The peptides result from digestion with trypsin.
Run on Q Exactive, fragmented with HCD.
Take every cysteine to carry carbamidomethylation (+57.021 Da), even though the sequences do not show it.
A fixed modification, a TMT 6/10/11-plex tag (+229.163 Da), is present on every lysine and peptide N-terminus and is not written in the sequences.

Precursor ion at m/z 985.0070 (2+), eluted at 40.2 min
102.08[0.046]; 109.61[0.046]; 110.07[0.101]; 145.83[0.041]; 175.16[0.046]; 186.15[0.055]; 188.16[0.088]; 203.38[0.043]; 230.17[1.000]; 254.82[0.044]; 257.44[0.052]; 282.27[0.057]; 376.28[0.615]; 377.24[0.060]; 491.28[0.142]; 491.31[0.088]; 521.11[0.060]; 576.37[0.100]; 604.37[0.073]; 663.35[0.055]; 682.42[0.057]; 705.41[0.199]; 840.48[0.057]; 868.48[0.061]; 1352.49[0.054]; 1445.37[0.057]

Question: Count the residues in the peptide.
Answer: It contains 13 residues.

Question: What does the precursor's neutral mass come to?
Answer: 1967.999 Da [(m/z − 1.00728) × 2].

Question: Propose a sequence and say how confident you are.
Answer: FNLTYVSHDGDDK (firm)

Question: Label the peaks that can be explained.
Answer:
376.28: y1
663.35: y4
377.24: b1
491.28: b2
604.37: b3
705.41: b4
868.48: b5
576.37: a3
840.48: a5
110.07: Imm-H
230.17: whole tag

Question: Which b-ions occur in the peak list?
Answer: b1, b2, b3, b4 and b5.